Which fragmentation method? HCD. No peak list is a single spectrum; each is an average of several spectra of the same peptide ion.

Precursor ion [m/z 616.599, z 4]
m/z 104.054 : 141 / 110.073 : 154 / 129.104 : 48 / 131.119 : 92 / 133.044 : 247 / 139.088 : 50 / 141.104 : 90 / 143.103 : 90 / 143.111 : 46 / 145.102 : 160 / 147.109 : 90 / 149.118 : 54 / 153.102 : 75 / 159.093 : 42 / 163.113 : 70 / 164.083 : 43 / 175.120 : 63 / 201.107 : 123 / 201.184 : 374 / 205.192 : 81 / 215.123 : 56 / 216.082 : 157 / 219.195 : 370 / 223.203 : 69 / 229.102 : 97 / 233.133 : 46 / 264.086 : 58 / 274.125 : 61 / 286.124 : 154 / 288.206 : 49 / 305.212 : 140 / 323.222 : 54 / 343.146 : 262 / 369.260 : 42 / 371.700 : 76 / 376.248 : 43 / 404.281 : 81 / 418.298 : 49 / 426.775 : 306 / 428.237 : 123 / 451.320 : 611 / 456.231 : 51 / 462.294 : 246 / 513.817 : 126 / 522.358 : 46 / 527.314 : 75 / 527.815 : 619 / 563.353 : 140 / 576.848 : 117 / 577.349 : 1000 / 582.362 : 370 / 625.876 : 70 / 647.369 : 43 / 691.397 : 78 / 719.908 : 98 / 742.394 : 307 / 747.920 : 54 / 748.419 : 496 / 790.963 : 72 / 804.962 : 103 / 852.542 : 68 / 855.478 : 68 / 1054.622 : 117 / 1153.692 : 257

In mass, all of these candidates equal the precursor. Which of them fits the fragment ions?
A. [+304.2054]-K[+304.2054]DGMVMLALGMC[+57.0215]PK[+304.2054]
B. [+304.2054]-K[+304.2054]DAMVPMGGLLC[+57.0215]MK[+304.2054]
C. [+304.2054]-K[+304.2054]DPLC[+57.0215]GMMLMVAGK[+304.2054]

B fits best.

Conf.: very strong, 99%
Marked peaks:
104.054 imm(M)
133.044 imm(C(cam))
201.107 internal PM-CO
229.102 internal PM
274.125 internal LC[+57.0215]
286.124 internal PMG
305.212 tag ion
343.146 internal PMGG
369.260 b1++
371.700 y3++
426.775 b2++
451.320 y1+
456.231 internal PMGGL
462.294 b3++
527.815 b4++
577.349 b5++
582.362 y2+
625.876 b6++
691.397 b7++
719.908 b8++
742.394 y3+
748.419 b9++
804.962 b10++
852.542 b2+
855.478 y4+
1054.622 b4+
1153.692 b5+